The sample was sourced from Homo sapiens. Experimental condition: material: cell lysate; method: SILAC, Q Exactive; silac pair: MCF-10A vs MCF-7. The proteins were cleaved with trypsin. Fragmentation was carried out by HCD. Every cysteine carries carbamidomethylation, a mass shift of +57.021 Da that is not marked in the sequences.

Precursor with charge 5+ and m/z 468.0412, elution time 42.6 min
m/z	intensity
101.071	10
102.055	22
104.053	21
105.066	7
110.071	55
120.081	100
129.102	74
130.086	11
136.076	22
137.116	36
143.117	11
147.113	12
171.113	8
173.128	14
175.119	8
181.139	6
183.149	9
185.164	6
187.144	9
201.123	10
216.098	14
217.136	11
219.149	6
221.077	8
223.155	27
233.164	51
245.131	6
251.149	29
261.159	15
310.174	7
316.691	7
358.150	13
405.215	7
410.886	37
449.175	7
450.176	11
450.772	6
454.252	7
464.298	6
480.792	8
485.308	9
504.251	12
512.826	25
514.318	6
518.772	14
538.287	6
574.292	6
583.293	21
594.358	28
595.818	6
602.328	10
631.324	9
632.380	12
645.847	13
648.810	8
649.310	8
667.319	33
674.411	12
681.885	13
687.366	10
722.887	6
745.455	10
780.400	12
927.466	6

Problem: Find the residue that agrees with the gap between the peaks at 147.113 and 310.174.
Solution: The distance between the peaks is 163.061, which fits the residue mass of tyrosine (Y), 163.063.

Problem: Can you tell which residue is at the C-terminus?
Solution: K, lysine.

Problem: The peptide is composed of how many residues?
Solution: 19 amino acid residues.

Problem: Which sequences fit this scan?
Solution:
1. HLKTKPSDEEMLFIYGHYK | 0.99

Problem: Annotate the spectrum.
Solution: E immonium 102.06, M immonium 104.05, H immonium 110.07, F immonium 120.08, y1-H2O 129.10, y1-NH3 130.09, Y immonium 136.08, y1 147.11, a2 223.16, b2 251.15, y2 310.17, int(YGH) 358.15, b8++ 454.25, y4 504.25, b9++ 518.77, b10-H2O++ 574.29, b10++ 583.29, b11++ 648.81, b11++ iso1 649.31, y5 667.32, y6 780.40, y7 927.47

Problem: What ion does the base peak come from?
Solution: m/z 120.081 is due to F immonium, that is, the immonium ion of phenylalanine.